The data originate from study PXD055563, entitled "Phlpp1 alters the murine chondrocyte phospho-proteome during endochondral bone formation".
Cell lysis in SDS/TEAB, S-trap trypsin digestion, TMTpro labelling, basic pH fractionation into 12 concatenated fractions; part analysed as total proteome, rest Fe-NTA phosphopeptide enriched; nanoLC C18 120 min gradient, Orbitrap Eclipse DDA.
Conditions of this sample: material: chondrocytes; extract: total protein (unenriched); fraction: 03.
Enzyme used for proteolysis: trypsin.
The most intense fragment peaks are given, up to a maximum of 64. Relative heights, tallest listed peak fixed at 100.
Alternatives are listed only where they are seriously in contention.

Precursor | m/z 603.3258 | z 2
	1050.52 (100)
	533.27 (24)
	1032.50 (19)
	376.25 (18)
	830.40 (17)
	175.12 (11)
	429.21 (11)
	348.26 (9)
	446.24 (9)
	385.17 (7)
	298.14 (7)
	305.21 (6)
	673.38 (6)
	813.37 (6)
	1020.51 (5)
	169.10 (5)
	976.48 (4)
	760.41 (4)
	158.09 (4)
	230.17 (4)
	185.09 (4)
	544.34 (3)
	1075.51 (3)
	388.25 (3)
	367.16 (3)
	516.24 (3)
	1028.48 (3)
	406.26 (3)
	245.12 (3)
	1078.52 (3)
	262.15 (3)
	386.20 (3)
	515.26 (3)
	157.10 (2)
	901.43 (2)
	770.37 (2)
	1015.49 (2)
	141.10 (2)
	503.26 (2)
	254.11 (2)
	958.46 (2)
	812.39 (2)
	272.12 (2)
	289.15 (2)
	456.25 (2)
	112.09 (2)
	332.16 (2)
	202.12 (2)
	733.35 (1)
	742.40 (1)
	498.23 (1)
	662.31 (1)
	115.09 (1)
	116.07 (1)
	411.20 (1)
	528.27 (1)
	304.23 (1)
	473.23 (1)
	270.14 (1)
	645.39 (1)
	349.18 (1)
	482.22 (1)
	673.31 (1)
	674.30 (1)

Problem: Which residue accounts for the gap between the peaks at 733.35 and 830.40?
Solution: A difference of 97.05 is observed; it matches proline (P), residue mass 97.05.

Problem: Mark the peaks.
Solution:
533.27 y5
376.25 b1
830.40 y8
175.12 y1
429.21 y4-NH3
348.26 a1
446.24 y4
385.17 int PAES
298.14 int PAE
305.21 whole tag
673.38 b4
813.37 y8-NH3
760.41 b5
158.09 y1-NH3
544.34 b3
516.24 y5-NH3
245.12 y2-NH3
262.15 y2
515.26 y5-H2O
254.11 int SPS-H2O
812.39 y8-H2O
272.12 int SPS
112.09 R-NH3 immonium
332.16 y3-NH3
733.35 y7
742.40 b5-H2O
662.31 y6
645.39 a4
349.18 y3
482.22 int PAESP

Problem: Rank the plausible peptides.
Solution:
  (tmtpro)-APAESPSSR (99%)

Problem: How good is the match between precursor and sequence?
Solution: Theoretical m/z = 603.3259, thus error = -0.2 ppm.

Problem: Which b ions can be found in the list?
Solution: b1, b3, b4 and b5.

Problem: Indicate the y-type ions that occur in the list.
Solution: y1, y2, y3, y4, y5, y6, y7 and y8.